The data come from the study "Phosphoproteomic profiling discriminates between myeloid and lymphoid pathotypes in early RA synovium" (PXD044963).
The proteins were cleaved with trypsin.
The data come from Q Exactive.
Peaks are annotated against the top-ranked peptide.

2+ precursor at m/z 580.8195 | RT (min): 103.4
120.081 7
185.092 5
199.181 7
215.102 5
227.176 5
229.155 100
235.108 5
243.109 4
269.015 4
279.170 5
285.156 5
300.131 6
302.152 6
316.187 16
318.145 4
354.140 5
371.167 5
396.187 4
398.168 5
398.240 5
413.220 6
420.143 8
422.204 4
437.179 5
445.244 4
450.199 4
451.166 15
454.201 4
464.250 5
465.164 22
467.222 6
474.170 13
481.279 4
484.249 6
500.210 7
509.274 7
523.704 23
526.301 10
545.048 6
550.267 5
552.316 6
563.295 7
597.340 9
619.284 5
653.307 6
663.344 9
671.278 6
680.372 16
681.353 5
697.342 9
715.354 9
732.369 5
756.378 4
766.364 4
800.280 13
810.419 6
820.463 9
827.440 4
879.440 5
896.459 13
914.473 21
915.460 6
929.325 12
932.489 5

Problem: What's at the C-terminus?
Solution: It is leucine or isoleucine (L/I).

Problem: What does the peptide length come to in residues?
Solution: Residue count: 11.

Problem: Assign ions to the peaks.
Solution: 229.155 [y_2], 914.473 [b_9-18], 680.372 [b_7-18], 316.187 [y_3], 526.301 [b_5], 597.340 [b_6], 120.081 [F immonium], 509.274 [b_5-17], 199.181 [a_2], 300.131 [int GNQ], 915.460 [b_9-17], 235.108 [int FS], 371.167 [int GNQA], 932.489 [b_9], 398.240 [b_4], 227.176 [b_2], 185.092 [int SP], 285.156 [int LGN], 681.353 [b_7-17], 827.440 [b_8-18], 445.244 [y_4-18], 243.109 [int NQ]

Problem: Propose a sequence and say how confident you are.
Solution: LLGNQATFSPI
Posterior probability: 99%

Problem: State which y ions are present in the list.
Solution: y2 and y3.

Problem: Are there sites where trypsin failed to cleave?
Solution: No missed sites.

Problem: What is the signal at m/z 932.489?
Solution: That's b_9 at m/z 932.489, in other words the first 9 residues (LLGNQATFS), charge 1+.

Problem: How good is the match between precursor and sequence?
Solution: Error +0.6 ppm vs. calculated m/z 580.8191.